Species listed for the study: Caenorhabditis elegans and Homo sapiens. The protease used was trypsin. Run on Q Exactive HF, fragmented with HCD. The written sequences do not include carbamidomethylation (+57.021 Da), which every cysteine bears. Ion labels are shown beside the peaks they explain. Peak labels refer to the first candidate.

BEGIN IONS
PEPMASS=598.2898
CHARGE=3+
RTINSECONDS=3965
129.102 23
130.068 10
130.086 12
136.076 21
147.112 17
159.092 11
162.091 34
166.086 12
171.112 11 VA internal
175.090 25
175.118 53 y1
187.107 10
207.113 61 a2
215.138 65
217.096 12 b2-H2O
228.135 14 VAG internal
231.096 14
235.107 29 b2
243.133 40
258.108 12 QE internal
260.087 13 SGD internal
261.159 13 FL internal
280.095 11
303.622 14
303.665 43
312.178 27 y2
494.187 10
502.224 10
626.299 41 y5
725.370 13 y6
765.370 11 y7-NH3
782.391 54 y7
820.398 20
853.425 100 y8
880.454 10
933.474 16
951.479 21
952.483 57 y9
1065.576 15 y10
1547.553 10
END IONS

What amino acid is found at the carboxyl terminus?
Arginine, i.e. R.

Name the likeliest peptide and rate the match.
{"FSSSGDFLVAGVGQEHR": "99%"}

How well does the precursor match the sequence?
The error is -3.6 ppm, given a calculated m/z of 598.2919.

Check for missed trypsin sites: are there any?
No.

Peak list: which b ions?
b2.